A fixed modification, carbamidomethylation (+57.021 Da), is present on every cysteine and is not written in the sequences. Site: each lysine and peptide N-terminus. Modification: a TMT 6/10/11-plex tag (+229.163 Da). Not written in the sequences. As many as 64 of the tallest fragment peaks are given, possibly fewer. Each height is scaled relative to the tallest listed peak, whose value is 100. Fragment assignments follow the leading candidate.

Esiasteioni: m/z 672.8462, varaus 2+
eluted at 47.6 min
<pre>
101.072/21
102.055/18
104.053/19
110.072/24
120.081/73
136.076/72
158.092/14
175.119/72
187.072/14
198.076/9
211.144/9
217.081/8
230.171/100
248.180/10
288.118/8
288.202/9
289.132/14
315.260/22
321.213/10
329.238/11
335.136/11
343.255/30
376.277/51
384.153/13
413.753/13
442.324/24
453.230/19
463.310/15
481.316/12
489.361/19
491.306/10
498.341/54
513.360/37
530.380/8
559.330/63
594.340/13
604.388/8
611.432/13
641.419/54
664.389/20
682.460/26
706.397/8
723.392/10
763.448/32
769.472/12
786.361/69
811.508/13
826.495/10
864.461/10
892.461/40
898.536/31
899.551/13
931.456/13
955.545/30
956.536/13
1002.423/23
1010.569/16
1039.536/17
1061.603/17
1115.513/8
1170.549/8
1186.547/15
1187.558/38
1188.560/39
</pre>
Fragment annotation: 175.12 [y1], 453.23 [y3], 786.36 [y6], 1002.42 [y8], 343.26 [b1], 559.33 [b3], 706.40 [b4], 892.46 [b6], 1039.54 [b7], 158.09 [y1-NH3], 289.13 [y2-NH3], 315.26 [a1], 864.46 [a6], 102.06 [imm E], 104.05 [imm M], 120.08 [imm F], 230.17 [cleaved tag]
Peptide candidates:
#1 ITDFGEFMR [99%]
Share of listed intensity explained: 40% | Cleavages seen: 6 of 8 | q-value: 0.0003 | Protein: Integrator complex subunit 13 (Ints13, A0A8I5ZWB2) | Neutral mass: 1343.678 Da
Probably co-isolated: VLAQQGEYSEAIPILR [z=3] - 288.20 [y2], 442.32 [b2], 498.34 [y4], 513.36 [b3], 641.42 [b4], 682.46 [y6], 769.47 [b5], 811.51 [y7], 826.50 [b6], 898.54 [y8], 955.55 [b7], 1061.60 [y9]

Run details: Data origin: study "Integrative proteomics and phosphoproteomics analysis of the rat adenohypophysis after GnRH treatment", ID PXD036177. The sample derives from Rattus norvegicus. Sample details: material: adenohypophysis; multiplexed conditions: negative control and GnRH (gonadorelin) treated. Enzyme used for proteolysis: trypsin. Data were collected with HCD fragmentation on Q Exactive HF.